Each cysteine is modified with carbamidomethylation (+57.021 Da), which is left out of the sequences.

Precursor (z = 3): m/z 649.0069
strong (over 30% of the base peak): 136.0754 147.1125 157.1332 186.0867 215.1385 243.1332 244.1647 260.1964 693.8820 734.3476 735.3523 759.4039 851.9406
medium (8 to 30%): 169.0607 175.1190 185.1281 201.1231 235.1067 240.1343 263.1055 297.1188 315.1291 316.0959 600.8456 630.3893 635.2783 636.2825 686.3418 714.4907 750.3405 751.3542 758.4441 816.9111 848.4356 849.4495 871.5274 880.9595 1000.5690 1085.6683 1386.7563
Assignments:
mz,ion
147.1125,y1+
260.1964,y2+
244.1647,y4++
714.4907,y6+
1085.6683,y10+
600.8456,y11++
1386.7563,y13+
693.8820,y13++
759.4039,y14++
851.9406,y16++
243.1332,b2+
215.1385,a2+
186.0867,int. GQ
201.1231,int. SI
297.1188,int. EGQ-H2O
315.1291,int. EGQ
Leading candidate: LEGQMGEDGNSIKVNLIK
Estimated confidence: firm
Alternatives: none found
Calculated monoisotopic mass: 1943.9986 Da; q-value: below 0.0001; Order not fixed by the main ion series: L1-E2, G3-Q4, G6-E7, G9-I12, K13-V14, N15-L16

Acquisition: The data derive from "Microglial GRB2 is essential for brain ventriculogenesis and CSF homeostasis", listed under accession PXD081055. Species of origin: Mus musculus. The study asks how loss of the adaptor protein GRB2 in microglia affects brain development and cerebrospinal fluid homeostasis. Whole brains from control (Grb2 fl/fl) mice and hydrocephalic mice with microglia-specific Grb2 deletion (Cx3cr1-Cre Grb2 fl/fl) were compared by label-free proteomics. Sample details: material: whole brain; genotype: microglia-specific Grb2 knockout (Cx3cr1-Cre Grb2 fl/fl); health: hydrocephalus. Peptides were produced with trypsin as the protease. Acquired on Q Exactive Plus with HCD.